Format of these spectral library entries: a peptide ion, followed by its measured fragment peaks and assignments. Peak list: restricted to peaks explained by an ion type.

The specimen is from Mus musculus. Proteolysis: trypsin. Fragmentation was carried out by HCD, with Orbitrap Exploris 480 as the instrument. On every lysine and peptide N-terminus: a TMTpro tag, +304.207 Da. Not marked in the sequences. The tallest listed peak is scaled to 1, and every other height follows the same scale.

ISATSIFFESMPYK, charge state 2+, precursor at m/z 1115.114
711.438|1.00 <y3>
451.320|0.45 <y1>
418.299|0.44 <b1>
764.449|0.36 <b5>
305.214|0.29 <tag ion>
877.533|0.26 <b6>
390.304|0.24 <a1>
505.331|0.24 <b2>
1024.602|0.23 <b7>
859.523|0.22 <b6-H2O>
746.439|0.21 <b5-H2O>
677.417|0.20 <b4>
576.369|0.18 <b3>
842.479|0.14 <y4>
929.510|0.12 <y5>
1300.714|0.11 <b9>
849.538|0.10 <a6>
120.081|0.09 <immonium F>
1387.745|0.09 <b10>
1171.671|0.08 <b8>
548.374|0.07 <a3>
1058.553|0.07 <y6>
1369.734|0.06 <b10-H2O>
614.385|0.06 <y2>
736.454|0.06 <a5>
1205.622|0.06 <y7>
1352.691|0.05 <y8>
558.358|0.04 <b3-H2O>
996.608|0.04 <a7>
487.320|0.04 <b2-H2O>
1500.774|0.04 <b11-H2O>
659.407|0.04 <b4-H2O>
295.145|0.04 <internal FF>
649.422|0.03 <a4>
1143.673|0.03 <a8>
267.150|0.03 <internal FF-CO>
Confidence: confident, 99%

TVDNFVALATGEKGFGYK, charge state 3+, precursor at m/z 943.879
451.320|1.00 <y1>
305.214|0.64 <tag ion>
120.081|0.42 <immonium F>
881.471|0.35 <b5>
620.359|0.34 <b3>
734.402|0.34 <b4>
980.539|0.27 <b6>
406.262|0.24 <b1>
1051.578|0.21 <b7>
671.407|0.21 <y3>
136.076|0.19 <immonium Y>
875.496|0.16 <y5>
853.474|0.15 <a5>
505.331|0.15 <b2>
937.874|0.13 <prec-H2O+++>
1164.659|0.10 <b8>
818.475|0.09 <y4>
654.403|0.07 <y6++>
Confidence: probable, 90%

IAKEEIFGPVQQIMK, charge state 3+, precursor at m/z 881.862
451.321|1.00 <y1>
582.362|0.68 <y2>
590.367|0.61 <b5++>
305.214|0.48 <tag ion>
418.299|0.39 <b1>
695.446|0.36 <y3>
646.909|0.32 <b6++>
748.954|0.32 <b8++>
720.444|0.28 <b7++>
120.081|0.21 <immonium F>
823.506|0.19 <y4>
847.015|0.18 <b10++>
1179.726|0.16 <b5>
390.304|0.16 <a1>
951.563|0.14 <y5>
1204.708|0.12 <y8>
911.044|0.11 <b11++>
169.134|0.11 <internal PV-CO>
489.337|0.10 <b2>
1292.810|0.10 <b6>
934.536|0.10 <y5-NH3>
155.082|0.10 <internal GP>
325.187|0.10 <internal PVQ>
562.354|0.08 <internal KE>
806.478|0.08 <y4-NH3>
1147.686|0.08 <y7>
101.072|0.08 <immonium Q>
525.845|0.07 <b4++>
1050.686|0.07 <b4>
1351.776|0.06 <y9>
197.129|0.06 <internal PV>
1439.880|0.06 <b7>
Confidence: confident, 99%